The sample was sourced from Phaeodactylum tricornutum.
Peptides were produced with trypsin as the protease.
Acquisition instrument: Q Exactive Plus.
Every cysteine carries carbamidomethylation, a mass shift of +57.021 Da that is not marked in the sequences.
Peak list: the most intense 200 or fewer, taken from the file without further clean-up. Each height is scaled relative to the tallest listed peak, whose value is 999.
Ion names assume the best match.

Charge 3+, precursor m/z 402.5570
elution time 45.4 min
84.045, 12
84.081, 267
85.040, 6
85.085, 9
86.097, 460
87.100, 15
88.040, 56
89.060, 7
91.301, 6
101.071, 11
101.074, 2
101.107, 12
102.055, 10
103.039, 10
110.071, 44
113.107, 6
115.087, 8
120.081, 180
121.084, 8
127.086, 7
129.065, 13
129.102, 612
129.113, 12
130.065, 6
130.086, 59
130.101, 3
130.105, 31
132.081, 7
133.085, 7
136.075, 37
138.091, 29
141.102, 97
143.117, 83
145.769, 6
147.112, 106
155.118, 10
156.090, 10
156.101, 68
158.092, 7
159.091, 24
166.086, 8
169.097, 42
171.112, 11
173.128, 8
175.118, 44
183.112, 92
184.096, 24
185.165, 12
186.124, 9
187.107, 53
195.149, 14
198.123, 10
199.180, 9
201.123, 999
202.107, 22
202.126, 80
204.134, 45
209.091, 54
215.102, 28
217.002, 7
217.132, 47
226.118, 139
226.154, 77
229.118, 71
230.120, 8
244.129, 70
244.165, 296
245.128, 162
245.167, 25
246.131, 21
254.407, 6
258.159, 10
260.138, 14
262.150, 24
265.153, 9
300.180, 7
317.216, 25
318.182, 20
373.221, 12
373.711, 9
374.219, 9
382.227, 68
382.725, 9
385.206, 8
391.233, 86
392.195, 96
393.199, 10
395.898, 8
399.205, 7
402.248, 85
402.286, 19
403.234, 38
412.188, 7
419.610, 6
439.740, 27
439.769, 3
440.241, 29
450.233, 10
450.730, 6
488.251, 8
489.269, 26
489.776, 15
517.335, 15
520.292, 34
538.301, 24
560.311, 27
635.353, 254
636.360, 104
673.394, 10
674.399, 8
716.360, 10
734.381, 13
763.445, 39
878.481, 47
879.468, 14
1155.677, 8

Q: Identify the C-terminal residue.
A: Lysine, symbol K.

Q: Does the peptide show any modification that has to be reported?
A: None to report.

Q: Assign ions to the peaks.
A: 84.081 immonium K-NH3, 85.085 immonium K-NH3 M+1, 86.097 immonium L/I, 87.100 immonium L/I M+1, 88.040 a1, 101.107 immonium K, 120.081 immonium F, 121.084 immonium F M+1, 129.102 y1-H2O, 130.086 y1-NH3, 147.112 y1, 187.107 int. VD-CO, 201.123 a2, 202.126 a2 M+1, 215.102 int. VD, 217.132 int. PF-CO, 226.154 y2-H2O, 229.118 b2, 230.120 b2 M+1, 244.129 int. DK, 244.165 y2, 245.128 int. PF, 245.167 y2 M+1, 246.131 int. PF M+1, 318.182 y5(2+), 373.221 y3-H2O, 373.711 y6-NH3(2+), 382.227 y6(2+), 382.725 y6(2+) M+1, 391.233 y3, 392.195 int. PFF, 393.199 int. PFF M+1, 439.740 y7(2+), 440.241 y7(2+) M+1, 488.251 int. DKPF, 520.292 y4-H2O, 538.301 y4, 635.353 y5, 636.360 y5 M+1, 763.445 y6, 878.481 y7

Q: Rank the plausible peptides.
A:
- DLVDKPFFPK, high, 99%

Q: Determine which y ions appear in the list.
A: y1, y2, y3, y4, y5, y6 and y7.